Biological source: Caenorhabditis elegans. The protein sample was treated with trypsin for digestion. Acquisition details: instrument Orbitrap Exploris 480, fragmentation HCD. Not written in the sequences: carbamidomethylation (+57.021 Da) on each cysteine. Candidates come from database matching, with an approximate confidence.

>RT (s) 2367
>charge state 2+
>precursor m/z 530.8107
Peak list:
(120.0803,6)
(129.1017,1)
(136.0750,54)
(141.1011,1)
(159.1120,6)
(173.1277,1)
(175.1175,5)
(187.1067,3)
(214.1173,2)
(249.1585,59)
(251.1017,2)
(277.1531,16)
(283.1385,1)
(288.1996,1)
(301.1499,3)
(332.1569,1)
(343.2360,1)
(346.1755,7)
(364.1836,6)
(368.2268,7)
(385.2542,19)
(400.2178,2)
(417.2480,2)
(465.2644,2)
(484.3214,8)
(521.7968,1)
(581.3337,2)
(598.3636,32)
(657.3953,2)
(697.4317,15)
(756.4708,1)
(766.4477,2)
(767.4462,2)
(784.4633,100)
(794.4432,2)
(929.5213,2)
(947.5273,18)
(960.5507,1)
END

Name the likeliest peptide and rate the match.
1) LYSVNVPLR	almost certain

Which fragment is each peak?
| m/z | ion |
|---|---|
| 784.46 | y7 |
| 249.16 | a2 |
| 136.08 | immonium Y |
| 598.36 | y5 |
| 385.25 | y3 |
| 947.53 | y8 |
| 277.15 | b2 |
| 697.43 | y6 |
| 484.32 | y4 |
| 368.23 | y3-NH3 |
| 346.18 | b3-H2O |
| 364.18 | b3 |
| 159.11 | internal SV-CO |
| 175.12 | y1 |
| 301.15 | internal SVN |
| 187.11 | internal SV |
| 251.10 | internal YS |
| 929.52 | y8-H2O |
| 581.33 | y5-NH3 |
| 400.22 | internal SVNV |
| 465.26 | y8-H2O²⁺ |
| 766.45 | y7-H2O |
| 214.12 | internal VN |
| 283.14 | internal SVN-H2O |
| 288.20 | y2 |

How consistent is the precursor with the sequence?
The theoretical value, m/z 530.8111, yields a relative error of -0.8 ppm.

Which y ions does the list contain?
y1, y2, y3, y4, y5, y6, y7 and y8.

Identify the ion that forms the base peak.
Assignment for m/z 784.4633: y7, i.e. the last 7 residues (SVNVPLR), charge 1+.

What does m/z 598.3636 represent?
The ion y5 accounts for m/z 598.3636: the last 5 residues (NVPLR), charge 1+.